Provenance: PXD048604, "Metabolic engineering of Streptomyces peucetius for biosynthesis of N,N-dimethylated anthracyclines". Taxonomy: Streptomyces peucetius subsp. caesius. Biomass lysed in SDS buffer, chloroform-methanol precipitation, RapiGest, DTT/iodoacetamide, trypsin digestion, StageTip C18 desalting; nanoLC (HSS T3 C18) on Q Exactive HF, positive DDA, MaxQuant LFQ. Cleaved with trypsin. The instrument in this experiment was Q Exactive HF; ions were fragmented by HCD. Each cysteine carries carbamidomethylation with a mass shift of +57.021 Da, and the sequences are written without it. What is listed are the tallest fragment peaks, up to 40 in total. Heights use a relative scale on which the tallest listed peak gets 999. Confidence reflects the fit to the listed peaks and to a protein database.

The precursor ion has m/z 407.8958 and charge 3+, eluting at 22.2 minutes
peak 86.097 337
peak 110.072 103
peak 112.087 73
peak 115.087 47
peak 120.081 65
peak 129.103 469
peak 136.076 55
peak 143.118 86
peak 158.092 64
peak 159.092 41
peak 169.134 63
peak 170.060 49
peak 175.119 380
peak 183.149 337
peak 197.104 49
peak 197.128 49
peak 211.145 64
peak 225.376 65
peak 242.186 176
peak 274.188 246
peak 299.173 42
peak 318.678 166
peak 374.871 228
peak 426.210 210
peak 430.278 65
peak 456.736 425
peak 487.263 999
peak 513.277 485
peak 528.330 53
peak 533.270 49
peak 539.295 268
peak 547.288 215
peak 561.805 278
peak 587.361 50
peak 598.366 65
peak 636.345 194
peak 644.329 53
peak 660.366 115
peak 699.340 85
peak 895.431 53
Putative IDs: {"VPIGRPDPNTR": "99%"}
Modifications: none
Chemical formula: C52H88N18O16
Error: +2.5 ppm
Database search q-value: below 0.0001
Protein: Amino acid adenylation domain-containing protein (OGH68_30815, A0ABY6IFC3)
Organism: Streptomyces peucetius
Measured neutral mass: 1220.666 Da
Order not fixed by the main ion series: G4-R5, P6-D7, P8-T10
Identified fragments:
peak 86.097 337 "imm. L/I"
peak 110.072 103 "n/a"
peak 112.087 73 "imm. R-NH3"
peak 115.087 47 "n/a"
peak 120.081 65 "n/a"
peak 129.103 469 "n/a"
peak 136.076 55 "n/a"
peak 143.118 86 "n/a"
peak 158.092 64 "y1-NH3"
peak 159.092 41 "n/a"
peak 169.134 63 "a2"
peak 170.060 49 "n/a"
peak 175.119 380 "y1"
peak 183.149 337 "int. PI-CO"
peak 197.104 49 "n/a"
peak 197.128 49 "b2"
peak 211.145 64 "int. PI"
peak 225.376 65 "n/a"
peak 242.186 176 "n/a"
peak 274.188 246 "n/a"
peak 299.173 42 "n/a"
peak 318.678 166 "n/a"
peak 374.871 228 "y10³⁺"
peak 426.210 210 "int. GRPD"
peak 430.278 65 "n/a"
peak 456.736 425 "y8²⁺"
peak 487.263 999 "y4"
peak 513.277 485 "y9²⁺"
peak 528.330 53 "n/a"
peak 533.270 49 "n/a"
peak 539.295 268 "n/a"
peak 547.288 215 "n/a"
peak 561.805 278 "y10²⁺"
peak 587.361 50 "n/a"
peak 598.366 65 "n/a"
peak 636.345 194 "int. PIGRPD"
peak 644.329 53 "n/a"
peak 660.366 115 "n/a"
peak 699.340 85 "y6"
peak 895.431 53 "y8-NH3"